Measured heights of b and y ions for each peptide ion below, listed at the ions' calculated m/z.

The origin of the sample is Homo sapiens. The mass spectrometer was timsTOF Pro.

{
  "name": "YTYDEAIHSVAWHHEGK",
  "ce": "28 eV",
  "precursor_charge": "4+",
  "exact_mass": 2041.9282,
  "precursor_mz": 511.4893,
  "MZ": [470.236, 607.295, 743.288, 750.871, 808.384, 864.411, 889.916],
  "RelativeIntensity": [421, 493, 440, 999, 572, 500, 532],
  "label": ["y(4)", "y(5)", "b(6)", "y(13) 2+", "y(14) 2+", "y(7)", "y(15) 2+"]
}

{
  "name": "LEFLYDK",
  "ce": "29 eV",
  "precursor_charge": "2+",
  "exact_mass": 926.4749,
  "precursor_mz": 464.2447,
  "MZ": [262.140, 390.202, 425.203, 503.286, 538.287, 685.356, 814.398],
  "RelativeIntensity": [380, 505, 190, 999, 282, 988, 331],
  "label": ["y(2)", "b(3)", "y(3)", "b(4)", "y(4)", "y(5)", "y(6)"]
}

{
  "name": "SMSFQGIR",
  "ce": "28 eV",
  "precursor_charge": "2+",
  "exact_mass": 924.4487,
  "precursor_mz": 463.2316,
  "MZ": [345.224, 473.283, 620.352, 707.383, 838.424],
  "RelativeIntensity": [123, 164, 305, 999, 122],
  "label": ["y(3)", "y(4)", "y(5)", "y(6)", "y(7)"]
}

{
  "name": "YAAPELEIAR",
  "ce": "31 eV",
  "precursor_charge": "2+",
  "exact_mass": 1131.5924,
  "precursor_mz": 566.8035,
  "MZ": [359.240, 488.283, 601.367, 730.409, 827.462, 898.499, 969.536],
  "RelativeIntensity": [269, 399, 793, 900, 999, 287, 278],
  "label": ["y(3)", "y(4)", "y(5)", "y(6)", "y(7)", "y(8)", "y(9)"]
}